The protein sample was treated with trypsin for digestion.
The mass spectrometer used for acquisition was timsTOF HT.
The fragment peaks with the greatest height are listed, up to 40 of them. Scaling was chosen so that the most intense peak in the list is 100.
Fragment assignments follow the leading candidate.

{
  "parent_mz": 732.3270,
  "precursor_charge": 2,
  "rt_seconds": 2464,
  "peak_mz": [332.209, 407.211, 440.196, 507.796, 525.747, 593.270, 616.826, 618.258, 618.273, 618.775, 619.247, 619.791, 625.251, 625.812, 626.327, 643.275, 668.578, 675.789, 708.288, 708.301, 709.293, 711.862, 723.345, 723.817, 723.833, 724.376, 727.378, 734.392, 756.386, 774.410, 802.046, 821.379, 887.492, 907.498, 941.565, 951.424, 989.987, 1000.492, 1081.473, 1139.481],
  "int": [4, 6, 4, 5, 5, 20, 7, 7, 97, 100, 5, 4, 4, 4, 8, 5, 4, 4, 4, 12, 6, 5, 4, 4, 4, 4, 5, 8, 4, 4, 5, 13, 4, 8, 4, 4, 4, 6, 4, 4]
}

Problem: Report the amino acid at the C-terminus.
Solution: Residue: arginine (R).

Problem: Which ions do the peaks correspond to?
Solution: 407.211 y3, 593.270 y5, 618.273 y11++, 618.775 y11++ M+1, 643.275 b6, 675.789 y12++, 708.301 y6, 723.817 precursor-NH3++, 821.379 y7, 1081.473 y9

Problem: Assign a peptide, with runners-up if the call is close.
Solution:
  LDPGMELDADTMR (confident)

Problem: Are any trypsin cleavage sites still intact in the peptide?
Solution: There are none.